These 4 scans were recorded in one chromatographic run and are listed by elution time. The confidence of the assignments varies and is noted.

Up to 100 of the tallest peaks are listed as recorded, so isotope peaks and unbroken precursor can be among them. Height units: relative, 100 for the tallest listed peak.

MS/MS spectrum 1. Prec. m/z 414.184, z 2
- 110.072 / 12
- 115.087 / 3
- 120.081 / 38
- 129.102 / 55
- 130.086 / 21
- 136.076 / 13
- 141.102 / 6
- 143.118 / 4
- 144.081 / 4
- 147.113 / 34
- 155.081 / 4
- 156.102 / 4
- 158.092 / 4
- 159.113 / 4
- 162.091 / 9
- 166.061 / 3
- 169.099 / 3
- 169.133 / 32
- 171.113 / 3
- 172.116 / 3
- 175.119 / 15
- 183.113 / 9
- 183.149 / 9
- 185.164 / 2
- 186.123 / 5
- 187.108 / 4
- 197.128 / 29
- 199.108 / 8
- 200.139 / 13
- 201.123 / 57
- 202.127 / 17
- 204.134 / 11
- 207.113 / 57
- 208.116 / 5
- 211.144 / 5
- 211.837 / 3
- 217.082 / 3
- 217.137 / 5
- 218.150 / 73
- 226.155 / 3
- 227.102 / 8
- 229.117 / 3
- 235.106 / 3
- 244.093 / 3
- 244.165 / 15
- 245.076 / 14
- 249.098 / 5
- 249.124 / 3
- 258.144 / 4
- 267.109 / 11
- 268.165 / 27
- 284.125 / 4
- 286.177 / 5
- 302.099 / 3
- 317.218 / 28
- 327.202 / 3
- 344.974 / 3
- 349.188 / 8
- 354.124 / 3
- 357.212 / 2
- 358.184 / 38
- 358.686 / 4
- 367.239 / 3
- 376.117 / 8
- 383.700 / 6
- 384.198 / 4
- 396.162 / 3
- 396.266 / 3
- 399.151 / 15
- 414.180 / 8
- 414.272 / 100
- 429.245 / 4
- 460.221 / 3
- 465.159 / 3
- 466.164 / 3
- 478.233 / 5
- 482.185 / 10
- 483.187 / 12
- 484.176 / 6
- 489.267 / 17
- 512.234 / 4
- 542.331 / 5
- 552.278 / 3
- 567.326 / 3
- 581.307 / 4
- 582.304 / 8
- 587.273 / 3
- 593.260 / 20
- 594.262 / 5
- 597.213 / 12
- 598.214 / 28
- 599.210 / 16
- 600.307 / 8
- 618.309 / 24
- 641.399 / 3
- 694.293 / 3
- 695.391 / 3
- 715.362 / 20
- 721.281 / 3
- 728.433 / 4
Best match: SFDEMAK [0.99]
Formula: C35H54N8O13S
Annotated peaks:
mz,ion
147.11,y1
218.15,y2
349.19,y3
478.23,y4
593.26,y5
235.11,b2
129.10,y1-H2O
130.09,y1-NH3
200.14,y2-H2O
201.12,y2-NH3
460.22,y4-H2O
207.11,a2
376.12,internal DEM
120.08,imm(F)
202.13,y2-NH3 13C
208.12,a2 13C
594.26,y5 13C

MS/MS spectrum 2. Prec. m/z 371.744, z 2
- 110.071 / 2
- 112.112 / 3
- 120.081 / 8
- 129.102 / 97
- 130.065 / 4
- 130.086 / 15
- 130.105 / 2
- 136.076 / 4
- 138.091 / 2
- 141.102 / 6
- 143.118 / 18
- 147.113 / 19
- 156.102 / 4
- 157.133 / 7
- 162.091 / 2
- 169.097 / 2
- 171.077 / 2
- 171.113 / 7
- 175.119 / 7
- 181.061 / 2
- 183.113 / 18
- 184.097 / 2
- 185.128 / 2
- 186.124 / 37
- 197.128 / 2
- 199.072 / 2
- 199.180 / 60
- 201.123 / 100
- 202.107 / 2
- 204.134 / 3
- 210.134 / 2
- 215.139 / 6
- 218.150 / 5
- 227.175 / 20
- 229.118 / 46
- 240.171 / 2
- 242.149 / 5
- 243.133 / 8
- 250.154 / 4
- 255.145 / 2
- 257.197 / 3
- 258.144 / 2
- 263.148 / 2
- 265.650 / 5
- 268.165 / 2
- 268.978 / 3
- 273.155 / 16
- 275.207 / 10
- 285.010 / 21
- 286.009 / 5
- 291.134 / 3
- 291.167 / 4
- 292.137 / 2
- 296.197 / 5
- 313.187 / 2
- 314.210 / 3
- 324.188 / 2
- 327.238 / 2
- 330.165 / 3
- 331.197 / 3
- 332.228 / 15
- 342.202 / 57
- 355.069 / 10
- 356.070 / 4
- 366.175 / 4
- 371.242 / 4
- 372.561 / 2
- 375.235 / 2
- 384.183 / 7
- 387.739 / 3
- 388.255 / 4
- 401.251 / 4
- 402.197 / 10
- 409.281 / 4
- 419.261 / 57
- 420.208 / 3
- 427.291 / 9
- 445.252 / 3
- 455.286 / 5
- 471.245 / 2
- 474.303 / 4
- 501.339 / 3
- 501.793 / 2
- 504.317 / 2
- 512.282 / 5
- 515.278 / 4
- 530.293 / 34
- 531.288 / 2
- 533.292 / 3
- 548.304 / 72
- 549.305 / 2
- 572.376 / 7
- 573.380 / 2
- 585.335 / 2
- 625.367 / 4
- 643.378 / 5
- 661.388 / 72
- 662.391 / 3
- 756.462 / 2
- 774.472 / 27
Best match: GLALGIAK [0.60]
Annotated peaks:
mz,ion
147.11,y1
218.15,y2
388.26,y4
501.34,y5
572.38,y6
171.11,b2
242.15,b3
129.10,y1-H2O
130.09,y1-NH3
201.12,y2-NH3
314.21,y3-NH3
143.12,a2
130.11,y1-H2O 13C
573.38,y6 13C

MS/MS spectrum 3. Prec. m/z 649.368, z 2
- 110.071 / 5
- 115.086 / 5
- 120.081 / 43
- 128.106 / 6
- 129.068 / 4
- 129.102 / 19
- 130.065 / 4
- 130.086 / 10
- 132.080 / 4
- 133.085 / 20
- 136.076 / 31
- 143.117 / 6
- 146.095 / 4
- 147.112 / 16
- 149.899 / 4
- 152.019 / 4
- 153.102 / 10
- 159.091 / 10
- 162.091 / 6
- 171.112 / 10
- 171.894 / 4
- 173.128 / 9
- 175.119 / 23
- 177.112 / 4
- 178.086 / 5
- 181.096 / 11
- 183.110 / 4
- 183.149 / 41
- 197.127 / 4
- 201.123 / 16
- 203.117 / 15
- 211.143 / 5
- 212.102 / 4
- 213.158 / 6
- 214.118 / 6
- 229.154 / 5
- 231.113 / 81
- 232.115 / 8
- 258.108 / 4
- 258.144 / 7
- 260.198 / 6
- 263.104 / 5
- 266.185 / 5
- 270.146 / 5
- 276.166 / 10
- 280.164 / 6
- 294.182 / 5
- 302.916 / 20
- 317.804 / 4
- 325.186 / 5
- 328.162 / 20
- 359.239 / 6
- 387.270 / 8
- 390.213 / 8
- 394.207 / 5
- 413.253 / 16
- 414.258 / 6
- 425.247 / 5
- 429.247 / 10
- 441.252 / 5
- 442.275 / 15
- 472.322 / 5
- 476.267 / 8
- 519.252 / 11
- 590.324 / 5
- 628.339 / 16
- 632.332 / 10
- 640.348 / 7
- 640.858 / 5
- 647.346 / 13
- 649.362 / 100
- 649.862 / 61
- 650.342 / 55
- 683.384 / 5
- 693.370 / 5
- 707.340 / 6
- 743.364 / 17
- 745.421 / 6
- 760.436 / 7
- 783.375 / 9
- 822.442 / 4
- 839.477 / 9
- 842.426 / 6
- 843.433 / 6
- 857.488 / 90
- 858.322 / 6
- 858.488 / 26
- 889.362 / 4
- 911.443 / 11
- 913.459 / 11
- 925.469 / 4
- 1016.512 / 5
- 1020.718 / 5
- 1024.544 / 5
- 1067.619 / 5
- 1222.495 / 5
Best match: [+26.0157]-FGPIPLGSLGWK [0.85]
From protein: NADH dehydrogenase [ubiquinone] 1 alpha subcomplex subunit 9, mitochondrial (NDUFA9, Q16795) | Species: Homo sapiens
Annotated peaks:
mz,ion
147.11,y1
390.21,y3
590.32,y5
647.35,y6
760.44,y7
857.49,y8
429.25,y8(2+)
1067.62,y10
231.11,b2
328.16,b3
441.25,b4
129.10,y1-H2O
130.09,y1-NH3
839.48,y8-H2O
146.10,a1
203.12,a2
413.25,a4
640.86,precursor-NH3(2+)
258.14,internal LGS
120.08,imm(F)
159.09,imm(W)
232.12,b2 13C
414.26,a4 13C
858.49,y8 13C

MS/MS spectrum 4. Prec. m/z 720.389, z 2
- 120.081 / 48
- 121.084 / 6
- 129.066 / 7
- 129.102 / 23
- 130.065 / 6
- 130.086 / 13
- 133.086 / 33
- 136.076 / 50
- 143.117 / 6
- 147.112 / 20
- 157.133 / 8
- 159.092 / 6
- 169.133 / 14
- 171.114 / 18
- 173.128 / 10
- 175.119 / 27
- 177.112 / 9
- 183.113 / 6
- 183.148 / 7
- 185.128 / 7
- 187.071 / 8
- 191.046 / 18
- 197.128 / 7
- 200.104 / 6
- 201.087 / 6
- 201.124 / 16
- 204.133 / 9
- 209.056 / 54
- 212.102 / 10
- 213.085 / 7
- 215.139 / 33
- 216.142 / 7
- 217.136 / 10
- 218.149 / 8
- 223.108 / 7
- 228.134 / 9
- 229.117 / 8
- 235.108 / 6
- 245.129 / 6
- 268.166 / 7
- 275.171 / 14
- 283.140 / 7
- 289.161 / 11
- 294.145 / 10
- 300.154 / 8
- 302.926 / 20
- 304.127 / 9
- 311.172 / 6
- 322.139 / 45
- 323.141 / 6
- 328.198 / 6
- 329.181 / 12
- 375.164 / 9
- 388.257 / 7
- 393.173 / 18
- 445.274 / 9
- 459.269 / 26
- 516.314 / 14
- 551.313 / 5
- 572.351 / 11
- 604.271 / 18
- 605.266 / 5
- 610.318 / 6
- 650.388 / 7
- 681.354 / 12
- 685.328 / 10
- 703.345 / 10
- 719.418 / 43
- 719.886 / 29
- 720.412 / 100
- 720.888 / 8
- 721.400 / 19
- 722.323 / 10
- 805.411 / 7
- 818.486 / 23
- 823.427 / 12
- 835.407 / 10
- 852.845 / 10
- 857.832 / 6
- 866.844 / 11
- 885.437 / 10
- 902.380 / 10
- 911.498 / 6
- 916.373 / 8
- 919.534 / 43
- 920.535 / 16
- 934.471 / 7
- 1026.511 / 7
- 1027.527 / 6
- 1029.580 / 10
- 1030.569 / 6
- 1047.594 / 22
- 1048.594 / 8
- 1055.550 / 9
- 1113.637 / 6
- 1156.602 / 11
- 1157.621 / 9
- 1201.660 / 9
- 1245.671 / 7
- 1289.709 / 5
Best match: EGIAQTVFLGLNR with a sodium ion in place of a proton (+21.982 Da) (unlocalised) [0.90]
From protein: Glutathione synthetase (GSS, P48637) | Species: Homo sapiens
Annotated peaks:
mz,ion
175.12,y1
289.16,y2
459.27,y4
572.35,y5
818.49,y7
919.53,y8
1047.59,y9
209.06,b2
322.14,b3
393.17,b4
1029.58,y9-H2O
1030.57,y9-NH3
191.05,b2-H2O
304.13,b3-H2O
375.16,b4-H2O
604.27,b6-H2O
703.35,b7-H2O
294.15,a3
311.17,internal QTV-H2O
329.18,internal QTV
120.08,imm(F)
121.08,imm(F) 13C
323.14,b3 13C
920.54,y8 13C
1048.59,y9 13C

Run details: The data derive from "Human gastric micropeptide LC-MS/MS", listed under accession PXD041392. Sampled organism(s): Homo sapiens. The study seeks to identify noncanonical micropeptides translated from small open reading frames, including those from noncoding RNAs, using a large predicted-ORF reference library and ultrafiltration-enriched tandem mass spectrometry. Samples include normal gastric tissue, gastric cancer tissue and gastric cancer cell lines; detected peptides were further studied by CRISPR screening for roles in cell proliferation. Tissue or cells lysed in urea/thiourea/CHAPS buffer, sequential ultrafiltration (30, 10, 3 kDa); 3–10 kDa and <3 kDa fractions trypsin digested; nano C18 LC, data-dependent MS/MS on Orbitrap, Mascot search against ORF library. The enzyme used for digestion was trypsin. Spectra were acquired by HCD fragmentation; the instrument was Orbitrap Fusion Lumos.